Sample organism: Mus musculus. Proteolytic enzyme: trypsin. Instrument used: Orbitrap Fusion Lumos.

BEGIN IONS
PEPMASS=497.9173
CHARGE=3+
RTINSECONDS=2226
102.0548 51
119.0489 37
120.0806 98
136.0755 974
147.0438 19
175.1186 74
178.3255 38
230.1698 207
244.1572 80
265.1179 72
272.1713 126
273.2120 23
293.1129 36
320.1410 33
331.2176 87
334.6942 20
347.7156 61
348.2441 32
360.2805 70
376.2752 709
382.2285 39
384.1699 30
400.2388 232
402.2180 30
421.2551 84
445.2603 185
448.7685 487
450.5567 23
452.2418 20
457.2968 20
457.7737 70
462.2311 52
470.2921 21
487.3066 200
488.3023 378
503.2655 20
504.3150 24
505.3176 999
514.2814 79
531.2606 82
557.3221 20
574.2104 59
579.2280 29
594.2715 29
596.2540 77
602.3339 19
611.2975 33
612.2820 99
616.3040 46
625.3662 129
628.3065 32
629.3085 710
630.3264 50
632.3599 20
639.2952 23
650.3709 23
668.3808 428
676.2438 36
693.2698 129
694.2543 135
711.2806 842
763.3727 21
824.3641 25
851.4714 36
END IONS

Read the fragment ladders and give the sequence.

Precursor neutral mass is 1490.730 Da (m/z 497.9173, charge state 3+).

y series (read from the C-terminus; start 19.018, water plus a proton):
y1 376.2752: +357.2574 = K(+229.16)
y2 505.3176: +129.0424 = E
y3 668.3808: +163.0632 = Y
From the end of the y ladder to the whole peptide (MH+): 823.36 = a stretch of undetermined residues

Take a proton (1.007) as the start and read the b series from the N-terminus:
b1 331.2176: +330.2103 = T with the terminal +229.16
b2 445.2603: +114.0427 = N
b3 596.2540: +150.9937 = C(+47.98)
b4 711.2806: +115.0266 = D
b5 824.3641: +113.0835 = L/I
Last b ion to MH+ minus water: 649.36 = a stretch of undetermined residues

The match is the peptide (tmt)-TNC(triox)DLYEK(tmt). Its calculated mass is 1490.733 Da. Caveat: nothing in these steps tells L from I.

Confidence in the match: 90%
Assignments: 102.0548: Imm-E | 136.0755: Imm-Y | 230.1698: tag ion | 244.1572: y2-18^2 | 265.1179: int YE-28 | 293.1129: int YE | 331.2176: b1 | 334.6942: y3^2 | 376.2752: y1 | 382.2285: y4-18^2 | 445.2603: b2 | 487.3066: y2-18 | 505.3176: y2 | 579.2280: b3-17 | 596.2540: b3 | 650.3709: y3-18 | 668.3808: y3 | 693.2698: b4-18 | 694.2543: b4-17 | 711.2806: b4 | 824.3641: b5